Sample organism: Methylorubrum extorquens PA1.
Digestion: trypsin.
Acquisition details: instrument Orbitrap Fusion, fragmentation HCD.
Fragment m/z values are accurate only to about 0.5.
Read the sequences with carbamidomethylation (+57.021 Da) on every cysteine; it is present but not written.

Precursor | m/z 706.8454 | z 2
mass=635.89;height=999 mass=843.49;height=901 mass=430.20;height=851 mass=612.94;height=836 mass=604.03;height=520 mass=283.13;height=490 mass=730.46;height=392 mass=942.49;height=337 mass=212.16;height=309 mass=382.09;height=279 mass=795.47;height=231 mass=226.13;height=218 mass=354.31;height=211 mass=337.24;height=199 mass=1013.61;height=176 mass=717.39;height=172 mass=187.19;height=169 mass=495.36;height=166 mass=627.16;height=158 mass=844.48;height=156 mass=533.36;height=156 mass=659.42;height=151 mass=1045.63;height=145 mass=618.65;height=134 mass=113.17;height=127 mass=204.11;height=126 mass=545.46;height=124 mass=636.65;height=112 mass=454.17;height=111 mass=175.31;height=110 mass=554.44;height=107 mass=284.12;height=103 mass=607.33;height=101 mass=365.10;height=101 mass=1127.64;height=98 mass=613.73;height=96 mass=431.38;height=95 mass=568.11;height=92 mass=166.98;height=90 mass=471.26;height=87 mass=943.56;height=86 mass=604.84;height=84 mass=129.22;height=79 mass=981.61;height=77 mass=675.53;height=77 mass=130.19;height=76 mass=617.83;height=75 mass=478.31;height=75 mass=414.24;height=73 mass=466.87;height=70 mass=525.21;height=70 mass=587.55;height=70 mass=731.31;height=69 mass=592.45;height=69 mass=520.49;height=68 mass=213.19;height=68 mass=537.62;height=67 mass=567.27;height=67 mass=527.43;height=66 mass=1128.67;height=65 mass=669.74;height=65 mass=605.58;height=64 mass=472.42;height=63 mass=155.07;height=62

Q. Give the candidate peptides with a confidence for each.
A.
- GMPNAVIANDPEGK 0.99

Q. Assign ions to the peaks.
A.
* 129.22 = y1-H2O
* 187.19 = y2-NH3
* 204.11 = y2
* 382.09 = b4-H2O
* 430.20 = y4
* 431.38 = y4 isotope
* 454.17 = b5-NH3
* 471.26 = b5
* 527.43 = y5-H2O
* 545.46 = y5
* 604.03 = y12-H2O(2+)
* 612.94 = y12(2+)
* 659.42 = y6
* 730.46 = y7
* 731.31 = y7 isotope
* 843.49 = y8
* 844.48 = y8 isotope
* 942.49 = y9
* 943.56 = y9 isotope
* 1013.61 = y10
* 1127.64 = y11
* 1128.67 = y11 isotope

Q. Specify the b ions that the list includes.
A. b5.

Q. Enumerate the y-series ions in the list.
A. y2, y4, y5, y6, y7, y8, y9, y10, y11 and y12.

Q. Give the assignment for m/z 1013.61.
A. The peak at m/z 1013.61 comes from y10, that is, the last 10 residues (AVIANDPEGK), charge 1+.